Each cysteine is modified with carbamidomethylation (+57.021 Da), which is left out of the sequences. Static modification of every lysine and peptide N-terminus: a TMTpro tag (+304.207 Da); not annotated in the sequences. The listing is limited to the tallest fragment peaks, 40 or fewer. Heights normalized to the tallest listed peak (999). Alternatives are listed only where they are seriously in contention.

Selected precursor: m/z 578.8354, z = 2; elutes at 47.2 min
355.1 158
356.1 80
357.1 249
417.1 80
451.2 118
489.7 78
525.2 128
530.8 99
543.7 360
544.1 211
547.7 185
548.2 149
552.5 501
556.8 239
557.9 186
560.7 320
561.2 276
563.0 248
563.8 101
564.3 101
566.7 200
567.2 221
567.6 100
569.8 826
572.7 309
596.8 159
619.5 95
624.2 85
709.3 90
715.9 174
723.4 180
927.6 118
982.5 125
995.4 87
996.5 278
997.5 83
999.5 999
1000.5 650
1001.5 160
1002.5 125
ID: GYVVTGTR
Confidence: 90%
PTMs: only the fixed ones | Molecular formula: C45[13C]7H86N12[15N]2O15 | Precursor mass error: -0.9 ppm | Backbone bonds with an ion: 4 of 7 | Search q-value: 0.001 | Observed mass: 1155.656 Da | Order not fixed by the main ion series: G1-Y2, T5-T7
Explained peaks: y4-NH3 (417.1), b2 (525.2), p-H2O^2+ (569.8), b3 (624.2), b4 (723.4), b7 (982.5)

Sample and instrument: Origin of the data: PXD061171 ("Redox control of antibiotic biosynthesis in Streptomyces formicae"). Derived from Streptomyces formicae. The sample: material: whole-cell biomass; medium: SFM agar; time: 5 days growth. Cleaved with trypsin. Mass spectrometer: Orbitrap Eclipse. Fragmentation method: CID. Fragment masses are of low resolution, good to about 0.5 m/z.